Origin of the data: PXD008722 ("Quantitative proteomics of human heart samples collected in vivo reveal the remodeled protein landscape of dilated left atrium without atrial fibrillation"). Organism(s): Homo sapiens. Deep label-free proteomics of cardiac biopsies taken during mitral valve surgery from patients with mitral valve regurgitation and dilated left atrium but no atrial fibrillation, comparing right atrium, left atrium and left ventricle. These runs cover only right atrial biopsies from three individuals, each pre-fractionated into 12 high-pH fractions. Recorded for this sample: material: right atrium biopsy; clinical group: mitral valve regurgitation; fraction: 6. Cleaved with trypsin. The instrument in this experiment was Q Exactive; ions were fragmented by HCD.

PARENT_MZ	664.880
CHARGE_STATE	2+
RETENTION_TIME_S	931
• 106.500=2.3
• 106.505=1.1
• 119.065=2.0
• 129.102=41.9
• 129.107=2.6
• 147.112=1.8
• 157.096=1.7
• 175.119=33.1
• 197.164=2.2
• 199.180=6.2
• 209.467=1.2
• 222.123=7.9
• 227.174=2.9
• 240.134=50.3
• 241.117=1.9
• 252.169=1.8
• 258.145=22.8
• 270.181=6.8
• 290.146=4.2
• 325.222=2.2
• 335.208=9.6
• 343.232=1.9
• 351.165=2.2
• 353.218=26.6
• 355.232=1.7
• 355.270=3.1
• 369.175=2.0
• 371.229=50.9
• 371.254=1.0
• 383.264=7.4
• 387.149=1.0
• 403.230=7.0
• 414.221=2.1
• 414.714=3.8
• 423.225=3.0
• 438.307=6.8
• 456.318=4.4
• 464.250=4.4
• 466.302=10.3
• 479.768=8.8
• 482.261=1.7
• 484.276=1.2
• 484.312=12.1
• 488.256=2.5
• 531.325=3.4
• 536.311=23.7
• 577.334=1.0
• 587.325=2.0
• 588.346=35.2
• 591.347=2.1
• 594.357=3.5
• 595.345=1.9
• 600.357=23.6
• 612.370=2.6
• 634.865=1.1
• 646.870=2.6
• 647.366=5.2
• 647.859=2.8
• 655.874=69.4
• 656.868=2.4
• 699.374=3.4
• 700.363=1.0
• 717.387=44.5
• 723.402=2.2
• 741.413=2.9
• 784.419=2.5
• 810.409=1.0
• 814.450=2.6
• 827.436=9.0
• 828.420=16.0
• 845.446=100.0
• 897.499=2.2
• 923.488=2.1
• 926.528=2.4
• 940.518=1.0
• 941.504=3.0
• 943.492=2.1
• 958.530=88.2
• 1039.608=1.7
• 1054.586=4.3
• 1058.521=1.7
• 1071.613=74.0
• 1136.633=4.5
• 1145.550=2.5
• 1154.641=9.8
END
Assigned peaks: 175.12 [y1+ +R], 290.15 [y2+ +D], 403.23 [y3+ +L], 531.33 [y4+ +K], 588.35 [y5+ +G], 717.39 [y6+ +E], 845.45 [y7+ +Q], 423.23 [y7++], 958.53 [y8+ +I], 479.77 [y8++], 1071.61 [y9+ +L], 536.31 [y9++], 600.36 [y10++ +K], 258.15 [b2+ +EK], 371.23 [b3+ +L], 484.31 [b4+ +I], 612.37 [b5+ +Q], 741.41 [b6+ +E], 926.53 [b8+ +GK], 1039.61 [b9+ +L], 1154.64 [b10+ +D], 699.37 [y6-H2O+], 700.36 [y6-NH3+], 827.44 [y7-H2O+], 828.42 [y7-NH3+], 414.22 [y7-H2O++], 414.71 [y7-NH3++], 940.52 [y8-H2O+], 941.50 [y8-NH3+], 1054.59 [y9-NH3+], 591.35 [y10-H2O++], 240.13 [b2-H2O+], 241.12 [b2-NH3+], 353.22 [b3-H2O+], 466.30 [b4-H2O+], 594.36 [b5-H2O+], 595.35 [b5-NH3+], 723.40 [b6-H2O+], 1136.63 [b10-H2O+], 343.23 [a3+], 456.32 [a4+], 655.87 [precursor-H2O++], 199.18 [int(LI-CO)], 227.17 [int(LI)], 355.23 [int(LIQ)], 355.27 [int(KLI)], 484.28 [int(LIQE)]
Plausible peptides:
1. EKLIQEGKLDR (confidence 0.99)
Theoretical neutral mass: 1327.7460 Da; Bonds covered: 10 of 10; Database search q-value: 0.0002; From protein: NADH dehydrogenase [ubiquinone] 1 beta subcomplex subunit 4 (NDUFB4, O95168); Protein positions: 113-123; Measured neutral mass: 1327.745 Da; Stretches of unproven order: none